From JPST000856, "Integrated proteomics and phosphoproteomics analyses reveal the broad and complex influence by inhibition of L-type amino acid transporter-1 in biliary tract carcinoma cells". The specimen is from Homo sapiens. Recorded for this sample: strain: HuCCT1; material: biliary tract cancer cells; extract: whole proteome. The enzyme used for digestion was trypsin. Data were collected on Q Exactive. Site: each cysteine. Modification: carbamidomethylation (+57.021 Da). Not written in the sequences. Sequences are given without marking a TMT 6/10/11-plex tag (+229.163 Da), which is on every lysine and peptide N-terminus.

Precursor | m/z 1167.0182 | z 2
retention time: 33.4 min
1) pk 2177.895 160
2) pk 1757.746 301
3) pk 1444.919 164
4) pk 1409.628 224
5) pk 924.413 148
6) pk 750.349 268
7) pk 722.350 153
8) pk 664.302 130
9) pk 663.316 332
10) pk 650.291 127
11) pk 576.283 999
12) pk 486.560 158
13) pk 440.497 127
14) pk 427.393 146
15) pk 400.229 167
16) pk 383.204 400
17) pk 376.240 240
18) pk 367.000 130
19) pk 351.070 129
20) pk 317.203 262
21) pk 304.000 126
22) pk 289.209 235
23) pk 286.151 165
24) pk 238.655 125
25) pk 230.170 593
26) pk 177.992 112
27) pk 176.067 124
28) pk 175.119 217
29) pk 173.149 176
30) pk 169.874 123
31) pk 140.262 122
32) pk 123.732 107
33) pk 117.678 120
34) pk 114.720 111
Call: SSGN(+0.98)SSSSGSGSGSTSAGSSSPGAR
Estimated confidence: 90%
Backbone bonds with an ion: 7 of 24
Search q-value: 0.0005
Protein match: Aspartyl/asparaginyl beta-hydroxylase (ASPH, Q12797)
Residues: 9-33
Organism: Homo sapiens
Order taken from the database: S2-N4, G9-S21, P22-A24
Ion assignments: [(175.119, "y1"), (230.170, "whole tag"), (286.151, "y3-NH3"), (289.209, "a1"), (317.203, "b1"), (376.240, "a2"), (383.204, "y4-NH3"), (400.229, "y4"), (576.283, "b4"), (663.316, "b5"), (722.350, "a6"), (750.349, "b6"), (924.413, "b8"), (1409.628, "y17"), (1757.746, "y21")]